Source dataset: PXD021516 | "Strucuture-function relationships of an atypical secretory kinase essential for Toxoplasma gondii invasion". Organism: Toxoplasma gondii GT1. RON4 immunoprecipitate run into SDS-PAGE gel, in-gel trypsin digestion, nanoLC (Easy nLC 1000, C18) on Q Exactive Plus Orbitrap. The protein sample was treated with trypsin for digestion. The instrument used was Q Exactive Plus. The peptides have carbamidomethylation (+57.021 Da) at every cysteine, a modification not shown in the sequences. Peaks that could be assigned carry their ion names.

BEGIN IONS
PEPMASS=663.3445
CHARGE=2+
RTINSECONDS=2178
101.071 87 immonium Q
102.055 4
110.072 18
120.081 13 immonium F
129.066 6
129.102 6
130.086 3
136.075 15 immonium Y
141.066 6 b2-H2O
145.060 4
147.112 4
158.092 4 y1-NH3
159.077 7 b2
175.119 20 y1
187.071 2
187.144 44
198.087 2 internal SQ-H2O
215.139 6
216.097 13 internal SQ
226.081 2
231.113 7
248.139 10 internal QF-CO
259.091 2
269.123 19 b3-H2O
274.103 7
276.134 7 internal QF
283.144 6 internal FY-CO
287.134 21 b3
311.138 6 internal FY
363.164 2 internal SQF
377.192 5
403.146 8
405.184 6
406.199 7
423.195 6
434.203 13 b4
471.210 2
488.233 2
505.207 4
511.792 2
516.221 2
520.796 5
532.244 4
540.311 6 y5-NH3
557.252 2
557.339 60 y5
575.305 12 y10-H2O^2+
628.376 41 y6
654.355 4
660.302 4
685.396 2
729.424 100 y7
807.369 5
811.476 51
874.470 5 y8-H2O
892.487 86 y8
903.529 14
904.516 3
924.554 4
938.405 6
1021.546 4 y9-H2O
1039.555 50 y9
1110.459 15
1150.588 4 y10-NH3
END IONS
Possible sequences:
- ASQFYTAPTALR, 99%
Modifications: none; Formula: C60H92N16O18; From protein: Acetyl-coenzyme A synthetase (TGGT1_266640, S7UHB7); Protein positions: 407-418
Further peaks fit a co-eluting peptide: SGEELPLQAVQR/2 at m/z 663.85, with 145.060 = b2, 274.103 = b3, 403.146 = b4, 811.476 = y7, 924.554 = y8